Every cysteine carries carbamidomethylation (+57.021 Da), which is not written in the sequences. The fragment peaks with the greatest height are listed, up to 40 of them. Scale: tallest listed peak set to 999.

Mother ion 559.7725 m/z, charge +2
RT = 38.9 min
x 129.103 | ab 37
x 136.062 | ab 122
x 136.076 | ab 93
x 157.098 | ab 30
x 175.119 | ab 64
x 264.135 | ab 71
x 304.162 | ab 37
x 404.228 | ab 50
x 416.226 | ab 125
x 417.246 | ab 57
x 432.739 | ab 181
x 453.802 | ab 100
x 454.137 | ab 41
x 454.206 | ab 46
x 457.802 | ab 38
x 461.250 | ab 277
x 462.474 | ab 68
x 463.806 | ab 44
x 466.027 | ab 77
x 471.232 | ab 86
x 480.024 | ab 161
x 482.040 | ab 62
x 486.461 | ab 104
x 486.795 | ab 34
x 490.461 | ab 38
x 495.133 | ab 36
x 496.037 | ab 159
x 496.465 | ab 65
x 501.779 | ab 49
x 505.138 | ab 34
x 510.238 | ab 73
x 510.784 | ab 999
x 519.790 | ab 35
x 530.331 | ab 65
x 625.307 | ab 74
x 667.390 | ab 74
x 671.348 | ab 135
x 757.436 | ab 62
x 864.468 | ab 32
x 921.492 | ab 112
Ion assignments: y1 +R 175.119; y2 +E 304.162; y3 +L 417.246; y4 +L 530.331; y5 +H 667.390; y9^2 510.238; b2 +VG 157.098; y7-98^2 404.228; y8-98 864.468; y8-98^2 432.739; y9-98 921.492; y9-98^2 461.250; a2 129.103; precursor-98^2 510.784
Match: VGGS(+79.97)AHLLER [confident]
Theoretical neutral mass: 1117.5281 Da
Cleavages seen: 7 of 9
Protein: Formin-2 (FMN2, Q9NZ56)
Species: Homo sapiens
Neutral mass: 1117.530 Da

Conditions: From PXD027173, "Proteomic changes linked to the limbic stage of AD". This one is from Homo sapiens. Experimental condition: material: brain tissue, entorhinal cortex; clinical group: Alzheimer's disease (Braak stage III-IV); extract: Fe(III)-IMAC phosphopeptide enrichment. Proteolysis was carried out with trypsin. Instrument used: Q Exactive HF. Fragmentation used: HCD.